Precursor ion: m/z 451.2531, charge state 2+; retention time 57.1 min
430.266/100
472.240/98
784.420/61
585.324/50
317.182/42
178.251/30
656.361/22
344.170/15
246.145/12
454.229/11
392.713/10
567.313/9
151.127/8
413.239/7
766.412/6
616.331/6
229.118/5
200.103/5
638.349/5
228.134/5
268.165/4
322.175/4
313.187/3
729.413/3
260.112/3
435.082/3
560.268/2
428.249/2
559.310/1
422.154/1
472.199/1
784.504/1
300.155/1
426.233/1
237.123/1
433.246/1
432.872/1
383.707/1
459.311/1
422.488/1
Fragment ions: 246.145 = y(2) +QV | 317.182 = y(3) +A | 430.266 = y(4) +L | 559.310 = y(5) +E | 616.331 = y(6) +G | 729.413 = y(7) +I | 472.240 = b(5) | 585.324 = b(6) +L | 656.361 = b(7) +A | 784.420 = b(8) +Q | 228.134 = y(2)-H2O | 229.118 = y(2)-NH3 | 300.155 = y(3)-NH3 | 413.239 = y(4)-NH3 | 268.165 = b(3)-H2O | 454.229 = b(5)-H2O | 567.313 = b(6)-H2O | 638.349 = b(7)-H2O | 766.412 = b(8)-H2O | 200.103 = internal-AQ | 313.187 = internal-LAQ
Assignment: ATIGELAQV
Assignment confidence: 0.99
PTMs: none; Chemical formula: C39H68N10O14; Error: +0.0 ppm; Share of listed intensity explained: 84%; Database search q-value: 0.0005; Taxon: Homo sapiens

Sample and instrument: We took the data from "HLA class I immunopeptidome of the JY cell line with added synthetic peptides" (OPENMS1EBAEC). Species: Homo sapiens. The sample: strain: JY cell line. No digest: the peptides were measured without adding a protease. The fragments were produced by CID.